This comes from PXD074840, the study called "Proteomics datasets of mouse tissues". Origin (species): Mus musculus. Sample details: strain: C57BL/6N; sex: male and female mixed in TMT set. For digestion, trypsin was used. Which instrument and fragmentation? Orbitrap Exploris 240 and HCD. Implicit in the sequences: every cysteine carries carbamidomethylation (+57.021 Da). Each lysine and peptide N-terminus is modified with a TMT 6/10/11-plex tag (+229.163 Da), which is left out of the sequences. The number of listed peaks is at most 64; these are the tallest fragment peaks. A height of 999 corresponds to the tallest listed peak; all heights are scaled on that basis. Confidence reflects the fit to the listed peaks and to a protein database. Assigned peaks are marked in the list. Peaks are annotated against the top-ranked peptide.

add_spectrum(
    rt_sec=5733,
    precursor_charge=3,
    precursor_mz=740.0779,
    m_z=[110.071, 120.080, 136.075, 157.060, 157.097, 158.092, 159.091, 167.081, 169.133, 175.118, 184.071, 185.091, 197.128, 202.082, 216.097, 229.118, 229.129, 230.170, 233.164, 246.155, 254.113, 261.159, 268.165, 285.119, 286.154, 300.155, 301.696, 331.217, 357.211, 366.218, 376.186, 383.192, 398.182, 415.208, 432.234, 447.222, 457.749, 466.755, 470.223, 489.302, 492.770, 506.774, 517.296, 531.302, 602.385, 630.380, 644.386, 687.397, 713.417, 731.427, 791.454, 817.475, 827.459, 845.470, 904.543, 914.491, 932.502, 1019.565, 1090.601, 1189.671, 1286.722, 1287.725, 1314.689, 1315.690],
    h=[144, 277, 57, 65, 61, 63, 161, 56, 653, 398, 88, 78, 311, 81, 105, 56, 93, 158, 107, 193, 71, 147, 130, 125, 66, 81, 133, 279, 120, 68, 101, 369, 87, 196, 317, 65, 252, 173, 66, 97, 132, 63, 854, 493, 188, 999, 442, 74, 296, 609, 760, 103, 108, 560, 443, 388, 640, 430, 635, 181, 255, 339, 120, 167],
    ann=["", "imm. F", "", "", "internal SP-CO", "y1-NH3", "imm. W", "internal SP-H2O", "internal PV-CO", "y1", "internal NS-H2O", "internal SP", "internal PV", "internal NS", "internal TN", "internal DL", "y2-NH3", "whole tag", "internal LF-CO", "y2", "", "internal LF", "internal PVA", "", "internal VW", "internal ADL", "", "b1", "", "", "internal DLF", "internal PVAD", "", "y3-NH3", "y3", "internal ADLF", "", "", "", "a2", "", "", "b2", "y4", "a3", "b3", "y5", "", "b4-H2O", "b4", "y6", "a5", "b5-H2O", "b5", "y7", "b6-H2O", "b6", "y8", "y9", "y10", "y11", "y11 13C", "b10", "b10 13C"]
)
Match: TWITNSPVADLFIVWAR
Conf.: 0.99
PTMs: only the fixed ones; Elemental formula: C103[13C]4H161N24[15N]O26; Theoretical neutral mass: 2217.2149 Da; Error: -1.4 ppm; Cleavages seen: 16 of 16; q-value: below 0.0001; Source protein: Glutaryl-CoA dehydrogenase, mitochondrial (Gcdh, Q60759); Measured neutral mass: 2217.212 Da